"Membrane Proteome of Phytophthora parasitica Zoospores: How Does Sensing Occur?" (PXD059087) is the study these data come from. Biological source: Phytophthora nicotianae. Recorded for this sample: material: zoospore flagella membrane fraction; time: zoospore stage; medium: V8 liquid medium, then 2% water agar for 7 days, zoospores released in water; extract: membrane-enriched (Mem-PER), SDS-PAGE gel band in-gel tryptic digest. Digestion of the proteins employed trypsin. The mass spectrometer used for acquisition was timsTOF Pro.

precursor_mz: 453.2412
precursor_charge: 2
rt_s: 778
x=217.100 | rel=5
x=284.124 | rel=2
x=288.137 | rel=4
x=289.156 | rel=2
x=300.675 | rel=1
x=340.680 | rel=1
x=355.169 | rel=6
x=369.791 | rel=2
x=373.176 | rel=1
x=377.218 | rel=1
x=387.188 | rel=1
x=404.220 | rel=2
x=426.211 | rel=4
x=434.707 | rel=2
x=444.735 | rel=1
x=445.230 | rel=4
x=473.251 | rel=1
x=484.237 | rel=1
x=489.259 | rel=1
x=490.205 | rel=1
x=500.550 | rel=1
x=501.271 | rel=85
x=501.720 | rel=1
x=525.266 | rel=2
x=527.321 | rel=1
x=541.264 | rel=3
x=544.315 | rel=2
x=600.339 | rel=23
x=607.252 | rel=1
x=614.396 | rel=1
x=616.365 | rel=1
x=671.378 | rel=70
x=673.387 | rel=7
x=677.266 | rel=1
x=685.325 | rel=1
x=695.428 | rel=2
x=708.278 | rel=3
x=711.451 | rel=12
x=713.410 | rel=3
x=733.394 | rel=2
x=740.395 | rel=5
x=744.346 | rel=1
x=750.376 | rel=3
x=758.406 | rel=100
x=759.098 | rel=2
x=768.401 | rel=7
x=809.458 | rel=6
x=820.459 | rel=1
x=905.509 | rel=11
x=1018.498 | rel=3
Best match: FSAVPDAAK
Reliability: near certain, 99%
Modified residues: none | Molecular formula: C41H64N10O13 | Calculated mass: 904.4654 Da | Bond coverage: 5 of 8 | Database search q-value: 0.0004 | Order not fixed by the main ion series: D6-K9
Explained peaks: y4 = 404.220, y5 +P = 501.271, y6 +V = 600.339, y6^2 = 300.675, y7 +A = 671.378, y8 +S = 758.406, y4-17 = 387.188, y5-17 = 484.237, y8-18 = 740.395, b2-18 = 217.100, b3-18 = 288.137, parent-17^2 = 444.735, internal PDA = 284.124